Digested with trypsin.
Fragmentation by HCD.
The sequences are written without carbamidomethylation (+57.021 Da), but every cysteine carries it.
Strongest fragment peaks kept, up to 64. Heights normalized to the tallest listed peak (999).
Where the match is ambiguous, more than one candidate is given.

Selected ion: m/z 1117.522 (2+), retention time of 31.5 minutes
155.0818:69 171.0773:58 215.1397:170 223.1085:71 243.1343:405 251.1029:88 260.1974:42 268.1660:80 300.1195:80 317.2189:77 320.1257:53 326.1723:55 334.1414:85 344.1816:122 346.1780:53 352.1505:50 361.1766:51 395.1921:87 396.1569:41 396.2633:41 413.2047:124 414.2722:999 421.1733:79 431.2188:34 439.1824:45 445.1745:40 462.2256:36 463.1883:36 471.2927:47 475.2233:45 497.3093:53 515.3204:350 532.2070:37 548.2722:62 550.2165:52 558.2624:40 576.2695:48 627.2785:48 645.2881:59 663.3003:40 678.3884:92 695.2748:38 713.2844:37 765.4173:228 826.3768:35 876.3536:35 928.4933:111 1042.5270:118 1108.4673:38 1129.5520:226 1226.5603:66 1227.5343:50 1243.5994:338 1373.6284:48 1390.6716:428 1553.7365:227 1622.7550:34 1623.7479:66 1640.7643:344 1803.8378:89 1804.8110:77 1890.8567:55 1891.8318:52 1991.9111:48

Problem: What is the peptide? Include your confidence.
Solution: IETSYSYFNSNYSYTPGLK (prob. 99%)

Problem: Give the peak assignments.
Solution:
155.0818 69 internal PG
171.0773 58 unknown
215.1397 170 a_2
223.1085 71 internal SY-28
243.1343 405 b_2
251.1029 88 internal SY
260.1974 42 y_2
268.1660 80 internal PGL
300.1195 80 unknown
317.2189 77 y_3
320.1257 53 unknown
326.1723 55 b_3-18
334.1414 85 internal TSY-18
344.1816 122 b_3
346.1780 53 unknown
352.1505 50 internal TSY
361.1766 51 unknown
395.1921 87 unknown
396.1569 41 unknown
396.2633 41 y_4-18
413.2047 124 b_4-18
414.2722 999 y_4
421.1733 79 unknown
431.2188 34 b_4
439.1824 45 internal TSYS
445.1745 40 unknown
462.2256 36 unknown
463.1883 36 unknown
471.2927 47 unknown
475.2233 45 unknown
497.3093 53 y_5-18
515.3204 350 y_5
532.2070 37 unknown
548.2722 62 unknown
550.2165 52 unknown
558.2624 40 unknown
576.2695 48 b_5-18
627.2785 48 unknown
645.2881 59 unknown
663.3003 40 b_6-18
678.3884 92 y_6
695.2748 38 unknown
713.2844 37 unknown
765.4173 228 y_7
826.3768 35 unknown
876.3536 35 unknown
928.4933 111 y_8
1042.5270 118 y_9
1108.4673 38 unknown
1129.5520 226 y_10
1226.5603 66 y_11-17
1227.5343 50 unknown
1243.5994 338 y_11
1373.6284 48 y_12-17
1390.6716 428 y_12
1553.7365 227 y_13
1622.7550 34 y_14-18
1623.7479 66 y_14-17
1640.7643 344 y_14
1803.8378 89 y_15
1804.8110 77 unknown
1890.8567 55 y_16
1891.8318 52 unknown
1991.9111 48 y_17

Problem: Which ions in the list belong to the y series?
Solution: y2, y3, y4, y5, y6, y7, y8, y9, y10, y11, y12, y13, y14, y15, y16 and y17.

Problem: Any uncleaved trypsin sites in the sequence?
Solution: Zero.